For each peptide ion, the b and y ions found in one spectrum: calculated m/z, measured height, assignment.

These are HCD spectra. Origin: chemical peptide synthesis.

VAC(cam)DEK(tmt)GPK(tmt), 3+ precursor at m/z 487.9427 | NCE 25
1. mz=171.113 int=190 [b2+]
2. mz=237.168 int=40 [y2++]
3. mz=265.679 int=20 [y3++]
4. mz=331.143 int=110 [b3+]
5. mz=376.276 int=80 [y1+]
6. mz=444.308 int=370 [y4++]
7. mz=446.170 int=50 [b4+]
8. mz=466.739 int=150 [b6++]
9. mz=473.328 int=260 [y2+]
10. mz=495.250 int=70 [b7++]
11. mz=508.829 int=260 [y5++]
12. mz=530.350 int=470 [y3+]
13. mz=566.342 int=629 [y6++]
14. mz=575.213 int=20 [b5+]
15. mz=646.358 int=999 [y7++]
16. mz=681.876 int=370 [y8++]
17. mz=989.492 int=10 [b7+]

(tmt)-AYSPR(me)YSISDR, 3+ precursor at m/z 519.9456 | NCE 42
1. mz=175.119 int=999 [y1+]
2. mz=290.146 int=50 [y2+]
3. mz=301.207 int=250 [b1+]
4. mz=377.178 int=140 [y3+]
5. mz=409.740 int=60 [b5++]
6. mz=464.271 int=340 [b2+]
7. mz=490.262 int=120 [y4+]
8. mz=491.271 int=70 [b6++]
9. mz=504.267 int=60 [y8++]
10. mz=534.787 int=190 [b7++]
11. mz=551.303 int=509 [b3+]
12. mz=577.294 int=340 [y5+]
13. mz=591.329 int=60 [b8++]
14. mz=629.315 int=60 [y10++]
15. mz=634.845 int=60 [b9++]
16. mz=692.359 int=250 [b10++]
17. mz=740.357 int=320 [y6+]

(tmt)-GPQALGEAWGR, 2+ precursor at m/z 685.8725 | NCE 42
1. mz=175.119 int=839 [y1+]
2. mz=232.140 int=250 [y2+]
3. mz=287.192 int=739 [b1+]
4. mz=384.244 int=80 [b2+]
5. mz=418.220 int=230 [y3+]
6. mz=489.257 int=799 [y4+]
7. mz=512.303 int=619 [b3+]
8. mz=583.340 int=999 [b4+]
9. mz=618.299 int=70 [y5+]
10. mz=675.321 int=270 [y6+]
11. mz=696.424 int=330 [b5+]
12. mz=753.446 int=380 [b6+]
13. mz=788.405 int=190 [y7+]
14. mz=859.442 int=220 [y8+]
15. mz=882.488 int=589 [b7+]
16. mz=953.525 int=240 [b8+]
17. mz=987.501 int=50 [y9+]
18. mz=1084.553 int=210 [y10+]

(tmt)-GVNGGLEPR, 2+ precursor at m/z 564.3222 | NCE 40
1. mz=175.119 int=719 [y1+]
2. mz=272.172 int=999 [y2+]
3. mz=287.192 int=180 [b1+]
4. mz=386.260 int=130 [b2+]
5. mz=401.214 int=30 [y3+]
6. mz=500.303 int=80 [b3+]
7. mz=514.298 int=20 [y4+]
8. mz=557.324 int=60 [b4+]
9. mz=571.320 int=30 [y5+]
10. mz=614.346 int=400 [b5+]
11. mz=628.341 int=70 [y6+]
12. mz=727.430 int=260 [b6+]
13. mz=742.384 int=80 [y7+]
14. mz=841.453 int=20 [y8+]
15. mz=856.473 int=350 [b7+]

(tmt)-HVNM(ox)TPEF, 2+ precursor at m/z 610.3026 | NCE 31
1. mz=166.086 int=100 [y1+]
2. mz=295.129 int=100 [y2+]
3. mz=364.192 int=619 [b4++]
4. mz=367.229 int=330 [b1+]
5. mz=392.182 int=999 [y3+]
6. mz=414.715 int=270 [b5++]
7. mz=463.242 int=50 [b6++]
8. mz=466.298 int=390 [b2+]
9. mz=493.229 int=90 [y4+]
10. mz=527.763 int=90 [b7++]
11. mz=580.340 int=539 [b3+]
12. mz=727.376 int=509 [b4+]
13. mz=828.424 int=999 [b5+]
14. mz=1054.519 int=60 [b7+]

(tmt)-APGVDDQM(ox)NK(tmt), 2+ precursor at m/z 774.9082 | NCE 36
1. mz=301.207 int=999 [b1+]
2. mz=376.276 int=150 [y1+]
3. mz=398.260 int=20 [b2+]
4. mz=455.282 int=30 [b3+]
5. mz=490.319 int=160 [y2+]
6. mz=554.350 int=70 [b4+]
7. mz=624.808 int=220 [y9++]
8. mz=637.354 int=30 [y3+]
9. mz=669.377 int=240 [b5+]
10. mz=765.413 int=130 [y4+]
11. mz=784.404 int=360 [b6+]
12. mz=880.440 int=90 [y5+]
13. mz=912.462 int=80 [b7+]
14. mz=995.467 int=90 [y6+]
15. mz=1094.535 int=20 [y7+]
16. mz=1248.609 int=260 [y9+]

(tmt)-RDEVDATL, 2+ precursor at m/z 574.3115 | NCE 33
1. mz=132.102 int=90 [y1+]
2. mz=233.150 int=140 [y2+]
3. mz=365.208 int=30 [b4++]
4. mz=422.722 int=999 [b5++]
5. mz=458.240 int=190 [b6++]
6. mz=501.298 int=60 [b2+]
7. mz=508.764 int=400 [b7++]
8. mz=518.282 int=210 [y5+]
9. mz=630.341 int=20 [b3+]
10. mz=844.436 int=100 [b5+]
11. mz=915.473 int=90 [b6+]
12. mz=1016.521 int=30 [b7+]

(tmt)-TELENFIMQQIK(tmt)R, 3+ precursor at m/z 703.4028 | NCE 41
1. mz=175.119 int=400 [y1+]
2. mz=266.692 int=10 [y2++]
3. mz=323.234 int=20 [y3++]
4. mz=331.218 int=210 [b1+]
5. mz=387.263 int=30 [y4++]
6. mz=451.293 int=60 [y5++]
7. mz=460.260 int=490 [b2+]
8. mz=516.813 int=90 [y6++]
9. mz=532.377 int=80 [y2+]
10. mz=573.345 int=410 [b3+]
11. mz=645.461 int=70 [y3+]
12. mz=646.889 int=70 [y8++]
13. mz=702.387 int=539 [b4+]
14. mz=768.432 int=90 [y10++]
15. mz=773.519 int=90 [y4+]
16. mz=816.430 int=999 [b5+]
17. mz=824.974 int=120 [y11++]
18. mz=889.495 int=110 [y12++]
19. mz=901.578 int=160 [y5+]
20. mz=963.498 int=549 [b6+]
21. mz=967.545 int=170 [b12++]
22. mz=1032.619 int=340 [y6+]
23. mz=1076.583 int=190 [b7+]
24. mz=1145.703 int=170 [y7+]
25. mz=1207.623 int=70 [b8+]
26. mz=1292.771 int=80 [y8+]
27. mz=1335.682 int=30 [b9+]
28. mz=1406.814 int=100 [y9+]
29. mz=1463.740 int=30 [b10+]
30. mz=1535.857 int=70 [y10+]
31. mz=1777.983 int=30 [y12+]

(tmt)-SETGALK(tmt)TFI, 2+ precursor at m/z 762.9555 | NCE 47
1. mz=132.102 int=10 [y1+]
2. mz=279.170 int=20 [y2+]
3. mz=317.202 int=599 [b1+]
4. mz=446.245 int=669 [b2+]
5. mz=547.292 int=290 [b3+]
6. mz=573.350 int=100 [b7++]
7. mz=604.314 int=769 [b4+]
8. mz=623.874 int=30 [b8++]
9. mz=675.351 int=999 [b5+]
10. mz=737.476 int=150 [y4+]
11. mz=788.435 int=320 [b6+]
12. mz=850.560 int=50 [y5+]
13. mz=921.597 int=20 [y6+]
14. mz=978.619 int=20 [y7+]
15. mz=1079.666 int=20 [y8+]
16. mz=1208.709 int=20 [y9+]

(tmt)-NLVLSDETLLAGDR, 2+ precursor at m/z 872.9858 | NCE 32
1. mz=175.119 int=989 [y1+]
2. mz=290.146 int=30 [y2+]
3. mz=344.213 int=889 [b1+]
4. mz=347.167 int=120 [y3+]
5. mz=418.204 int=180 [y4+]
6. mz=457.297 int=999 [b2+]
7. mz=531.289 int=100 [y5+]
8. mz=556.366 int=999 [b3+]
9. mz=644.373 int=50 [y6+]
10. mz=669.450 int=450 [b4+]
11. mz=745.420 int=200 [y7+]
12. mz=756.482 int=120 [b5+]
13. mz=871.509 int=400 [b6+]
14. mz=874.463 int=529 [y8+]
15. mz=989.490 int=70 [y9+]
16. mz=1000.551 int=110 [b7+]
17. mz=1076.522 int=220 [y10+]
18. mz=1101.599 int=100 [b8+]
19. mz=1189.606 int=250 [y11+]
20. mz=1214.683 int=60 [b9+]
21. mz=1288.674 int=130 [y12+]
22. mz=1327.767 int=30 [b10+]
23. mz=1398.804 int=20 [b11+]
24. mz=1401.758 int=50 [y13+]
25. mz=1570.853 int=20 [b13+]

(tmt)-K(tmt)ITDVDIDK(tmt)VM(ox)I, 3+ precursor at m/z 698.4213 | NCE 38
1. mz=279.137 int=60 [y2+]
2. mz=294.218 int=110 [b1++]
3. mz=350.760 int=100 [b2++]
4. mz=378.206 int=10 [y3+]
5. mz=401.284 int=100 [b3++]
6. mz=458.797 int=999 [b4++]
7. mz=508.331 int=90 [b5++]
8. mz=565.845 int=729 [b6++]
9. mz=587.428 int=40 [b1+]
10. mz=622.387 int=80 [b7++]
11. mz=679.900 int=310 [b8++]
12. mz=700.512 int=20 [b2+]
13. mz=735.464 int=40 [y4+]
14. mz=850.491 int=30 [y5+]
15. mz=858.529 int=40 [b9++]
16. mz=908.063 int=20 [b10++]
17. mz=916.587 int=40 [b4+]
18. mz=963.575 int=20 [y6+]
19. mz=1078.602 int=10 [y7+]
20. mz=1130.682 int=50 [b6+]
21. mz=1177.670 int=20 [y8+]
22. mz=1358.793 int=30 [b8+]

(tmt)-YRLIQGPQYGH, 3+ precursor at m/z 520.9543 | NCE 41
1. mz=156.077 int=999 [y1+]
2. mz=213.098 int=270 [y2+]
3. mz=275.171 int=120 [b2++]
4. mz=331.713 int=30 [b3++]
5. mz=376.162 int=60 [y3+]
6. mz=388.255 int=40 [b4++]
7. mz=393.234 int=40 [b1+]
8. mz=452.284 int=130 [b5++]
9. mz=480.795 int=470 [b6++]
10. mz=529.321 int=250 [b7++]
11. mz=549.335 int=50 [b2+]
12. mz=593.351 int=500 [b8++]
13. mz=658.294 int=20 [y6+]
14. mz=662.419 int=20 [b3+]
15. mz=674.882 int=40 [b9++]
16. mz=703.393 int=30 [b10++]
17. mz=775.503 int=50 [b4+]
18. mz=903.561 int=70 [b5+]
19. mz=960.583 int=120 [b6+]
20. mz=1057.636 int=20 [b7+]
21. mz=1185.694 int=70 [b8+]

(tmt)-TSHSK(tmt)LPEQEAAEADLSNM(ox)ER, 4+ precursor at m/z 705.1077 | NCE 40
1. mz=175.119 int=180 [y1+]
2. mz=278.158 int=90 [b3++]
3. mz=304.162 int=50 [y2+]
4. mz=321.674 int=70 [b4++]
5. mz=331.218 int=70 [b1+]
6. mz=333.871 int=210 [b5+++]
7. mz=371.566 int=320 [b6+++]
8. mz=403.917 int=60 [b7+++]
9. mz=418.250 int=90 [b2+]
10. mz=446.931 int=240 [b8+++]
11. mz=451.197 int=20 [y3+]
12. mz=489.617 int=370 [b9+++]
13. mz=500.303 int=589 [b5++]
14. mz=532.631 int=500 [b10+++]
15. mz=555.309 int=80 [b3+]
16. mz=556.310 int=270 [b11+++]
17. mz=556.845 int=999 [b6++]
18. mz=565.240 int=80 [y4+]
19. mz=579.989 int=30 [b12+++]
20. mz=605.371 int=50 [b7++]
21. mz=623.004 int=10 [b13+++]
22. mz=642.341 int=40 [b4+]
23. mz=652.272 int=260 [y5+]
24. mz=669.893 int=410 [b8++]
25. mz=733.922 int=270 [b9++]
26. mz=765.356 int=140 [y6+]
27. mz=798.443 int=320 [b10++]
28. mz=833.962 int=200 [b11++]
29. mz=869.480 int=80 [b12++]
30. mz=880.383 int=130 [y7+]
31. mz=934.002 int=40 [b13++]
32. mz=951.420 int=130 [y8+]
33. mz=969.520 int=10 [b14++]
34. mz=999.599 int=20 [b5+]
35. mz=1027.034 int=40 [b15++]
36. mz=1080.463 int=60 [y9+]
37. mz=1112.683 int=60 [b6+]
38. mz=1151.500 int=60 [y10+]
39. mz=1222.537 int=20 [y11+]